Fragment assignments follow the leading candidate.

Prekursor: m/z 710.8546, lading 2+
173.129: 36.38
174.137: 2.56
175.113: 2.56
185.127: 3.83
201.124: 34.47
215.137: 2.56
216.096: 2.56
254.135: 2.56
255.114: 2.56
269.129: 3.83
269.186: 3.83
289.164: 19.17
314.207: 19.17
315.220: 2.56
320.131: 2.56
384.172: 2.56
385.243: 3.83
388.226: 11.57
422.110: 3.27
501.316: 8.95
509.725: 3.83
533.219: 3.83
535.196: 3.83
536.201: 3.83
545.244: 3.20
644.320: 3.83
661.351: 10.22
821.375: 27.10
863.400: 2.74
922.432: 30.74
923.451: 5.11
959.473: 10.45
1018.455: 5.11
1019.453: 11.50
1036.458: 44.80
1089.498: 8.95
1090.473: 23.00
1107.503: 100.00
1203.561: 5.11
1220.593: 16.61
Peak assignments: 173.13 a(2); 185.13 IA internal; 201.12 b(2); 216.10 NT internal; 289.16 y(2); 314.21 b(3); 385.24 b(4); 388.23 y(3); 501.32 y(4); 509.73 y(8)-H2O^2; 533.22 C[Carbamidomethyl]C[Carbamidomethyl]LV internal; 545.24 y(9)-H2O^2; 644.32 y(5)-NH3; 661.35 y(5); 821.38 y(6); 922.43 y(7); 1018.46 y(8)-H2O; 1019.45 y(8)-NH3; 1036.46 y(8); 1089.50 y(9)-H2O; 1090.47 y(9)-NH3; 1107.50 y(9); 1203.56 y(10)-NH3; 1220.59 y(10)
Ranked matches:
1. SLIANTC[Carbamidomethyl]C[Carbamidomethyl]LVNR [0.99]
Molecular formula: C57H101N19O19S2 | Precursor error: -1.1 ppm | Matched intensity: 88% | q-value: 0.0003 | Protein match: diaminopimelate decarboxylase (LOC101510870, A0A1S2YZ13) | Residues: 344-355 | Species: Cicer arietinum

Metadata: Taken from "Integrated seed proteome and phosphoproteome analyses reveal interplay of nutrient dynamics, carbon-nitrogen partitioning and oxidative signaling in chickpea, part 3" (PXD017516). Material from Cicer arietinum was analysed. Digest: trypsin. Instrument for these spectra: TripleTOF 6600.